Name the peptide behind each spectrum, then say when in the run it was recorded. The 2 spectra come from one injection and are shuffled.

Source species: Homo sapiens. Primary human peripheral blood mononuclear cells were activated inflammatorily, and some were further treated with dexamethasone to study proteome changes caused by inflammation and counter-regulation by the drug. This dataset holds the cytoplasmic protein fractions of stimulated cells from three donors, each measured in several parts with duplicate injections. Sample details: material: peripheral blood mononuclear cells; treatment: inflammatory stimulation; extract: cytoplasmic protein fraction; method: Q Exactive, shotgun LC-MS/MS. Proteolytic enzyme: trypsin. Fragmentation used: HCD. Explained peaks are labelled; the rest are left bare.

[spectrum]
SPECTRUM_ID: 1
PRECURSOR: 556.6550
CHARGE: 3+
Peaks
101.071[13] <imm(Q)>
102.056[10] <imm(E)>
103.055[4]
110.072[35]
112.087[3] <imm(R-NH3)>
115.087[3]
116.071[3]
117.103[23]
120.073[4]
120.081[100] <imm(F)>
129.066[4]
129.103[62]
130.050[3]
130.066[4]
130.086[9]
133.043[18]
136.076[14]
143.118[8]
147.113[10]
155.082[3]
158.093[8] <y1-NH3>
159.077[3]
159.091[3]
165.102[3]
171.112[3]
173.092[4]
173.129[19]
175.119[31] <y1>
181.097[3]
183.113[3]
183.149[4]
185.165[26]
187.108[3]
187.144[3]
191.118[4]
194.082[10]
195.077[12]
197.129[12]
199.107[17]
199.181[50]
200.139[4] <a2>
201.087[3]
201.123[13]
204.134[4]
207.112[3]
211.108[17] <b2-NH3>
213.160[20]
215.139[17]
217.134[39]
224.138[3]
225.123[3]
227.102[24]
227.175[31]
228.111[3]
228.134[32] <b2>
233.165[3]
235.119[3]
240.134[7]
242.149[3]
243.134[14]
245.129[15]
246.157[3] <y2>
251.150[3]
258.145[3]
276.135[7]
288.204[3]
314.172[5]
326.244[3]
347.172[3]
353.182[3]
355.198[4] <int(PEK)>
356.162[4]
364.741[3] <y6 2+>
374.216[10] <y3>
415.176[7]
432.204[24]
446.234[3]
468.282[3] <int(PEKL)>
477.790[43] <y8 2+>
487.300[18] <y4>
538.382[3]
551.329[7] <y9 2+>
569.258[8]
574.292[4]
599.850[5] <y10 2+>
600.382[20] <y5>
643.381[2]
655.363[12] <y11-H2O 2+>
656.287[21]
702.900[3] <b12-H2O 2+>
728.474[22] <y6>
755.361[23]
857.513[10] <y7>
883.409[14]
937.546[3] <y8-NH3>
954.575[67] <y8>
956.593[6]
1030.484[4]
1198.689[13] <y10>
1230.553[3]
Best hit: VQLEPFPEKLLQAR
Est. probability: 0.99
Recorded at 163.7 min

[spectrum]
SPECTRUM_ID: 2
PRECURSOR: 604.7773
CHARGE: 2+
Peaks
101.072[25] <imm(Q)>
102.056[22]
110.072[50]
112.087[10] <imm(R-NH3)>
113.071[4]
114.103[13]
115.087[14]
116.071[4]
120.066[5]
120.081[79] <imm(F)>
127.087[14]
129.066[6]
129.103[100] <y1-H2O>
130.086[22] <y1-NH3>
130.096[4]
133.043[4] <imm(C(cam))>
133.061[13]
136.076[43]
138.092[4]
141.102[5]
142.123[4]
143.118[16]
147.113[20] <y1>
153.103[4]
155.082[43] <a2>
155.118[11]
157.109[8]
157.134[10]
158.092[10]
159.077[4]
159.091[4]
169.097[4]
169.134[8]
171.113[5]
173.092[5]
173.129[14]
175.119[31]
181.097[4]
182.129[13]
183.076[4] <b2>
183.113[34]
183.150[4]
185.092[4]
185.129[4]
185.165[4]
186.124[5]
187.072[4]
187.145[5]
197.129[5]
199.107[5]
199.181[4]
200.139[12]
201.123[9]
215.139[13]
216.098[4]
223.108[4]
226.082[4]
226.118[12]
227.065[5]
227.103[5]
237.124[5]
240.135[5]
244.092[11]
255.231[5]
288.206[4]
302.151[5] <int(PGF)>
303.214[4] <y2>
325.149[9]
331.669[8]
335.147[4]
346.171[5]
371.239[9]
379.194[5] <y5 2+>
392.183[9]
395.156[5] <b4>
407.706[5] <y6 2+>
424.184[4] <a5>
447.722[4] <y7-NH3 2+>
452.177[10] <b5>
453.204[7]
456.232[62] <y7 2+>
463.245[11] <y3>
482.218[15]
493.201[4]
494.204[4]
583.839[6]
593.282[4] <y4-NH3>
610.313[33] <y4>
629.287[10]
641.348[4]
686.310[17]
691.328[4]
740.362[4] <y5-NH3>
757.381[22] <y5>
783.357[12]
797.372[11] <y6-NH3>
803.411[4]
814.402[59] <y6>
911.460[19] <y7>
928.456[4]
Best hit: [-17.0265]-QADPGFFC[+57.0215]RK
Est. probability: 0.99
Recorded at 90.4 min